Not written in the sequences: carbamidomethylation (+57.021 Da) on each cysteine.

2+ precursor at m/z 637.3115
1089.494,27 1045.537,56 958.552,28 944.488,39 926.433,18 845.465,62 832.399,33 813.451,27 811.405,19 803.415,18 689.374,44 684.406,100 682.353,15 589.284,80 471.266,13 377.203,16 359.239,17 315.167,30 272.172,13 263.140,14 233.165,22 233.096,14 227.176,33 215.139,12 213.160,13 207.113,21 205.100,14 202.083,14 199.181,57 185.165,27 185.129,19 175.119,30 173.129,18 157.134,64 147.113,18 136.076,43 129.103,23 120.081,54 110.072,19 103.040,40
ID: AIYDGFMTIDK
Match probability: 90%
Modifications: none; Theoretical neutral mass: 1272.6060 Da; Error: +1.9 ppm; Share of listed intensity explained: 23%; Cleavages seen: 4 of 10; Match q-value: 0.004; Taxon: Trypanosoma brucei
Peak identities: 157.134: a2; 120.081: Imm-F; 136.076: Imm-Y; 1089.494: y9; 129.103: y1-H2O; 811.405: y7; 185.129: b2; 926.433: y8; 147.113: y1

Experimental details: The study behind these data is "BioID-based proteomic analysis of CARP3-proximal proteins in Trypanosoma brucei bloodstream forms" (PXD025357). Species: Trypanosoma brucei. Conditions of this sample: material: cells; time: bloodstream form. The digesting enzyme was trypsin. Instrument of acquisition: Q Exactive. Charge deconvolution was applied to those fragments whose charge was readable.